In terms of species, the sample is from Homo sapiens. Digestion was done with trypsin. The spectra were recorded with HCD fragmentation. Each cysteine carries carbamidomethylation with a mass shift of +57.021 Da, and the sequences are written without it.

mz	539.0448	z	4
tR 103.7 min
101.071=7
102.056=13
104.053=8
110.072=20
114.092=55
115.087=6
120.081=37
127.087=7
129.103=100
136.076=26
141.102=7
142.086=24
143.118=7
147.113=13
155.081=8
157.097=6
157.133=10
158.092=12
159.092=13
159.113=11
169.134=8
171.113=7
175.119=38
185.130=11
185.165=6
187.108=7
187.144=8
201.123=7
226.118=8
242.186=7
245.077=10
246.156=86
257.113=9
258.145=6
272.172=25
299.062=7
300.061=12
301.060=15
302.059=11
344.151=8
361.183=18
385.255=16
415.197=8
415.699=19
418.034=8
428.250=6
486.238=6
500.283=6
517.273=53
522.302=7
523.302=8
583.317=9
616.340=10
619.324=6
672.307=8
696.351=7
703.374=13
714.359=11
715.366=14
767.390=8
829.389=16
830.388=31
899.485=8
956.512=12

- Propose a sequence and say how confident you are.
  EDVLKEAVANKGPVSVGVDAR - near certain, 99%

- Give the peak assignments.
  a1	102.056
y1-NH3	158.092
y1	175.119
b2	245.077
y2	246.156
y3	361.183
internal KEAV	428.250
y5	517.273
y6	616.340
b12-NH3++	619.324
b6-H2O	696.351
y7	703.374
b7-H2O	767.390
y10	956.512

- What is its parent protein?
  Cathepsin S (CTSS, P25774), residues 235 to 255.

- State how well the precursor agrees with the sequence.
  The error is +0.6 ppm relative to the theoretical m/z of 539.0445.

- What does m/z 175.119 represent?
  The ion at m/z 175.119 is y1, corresponding to the last residue (R), charge 1+.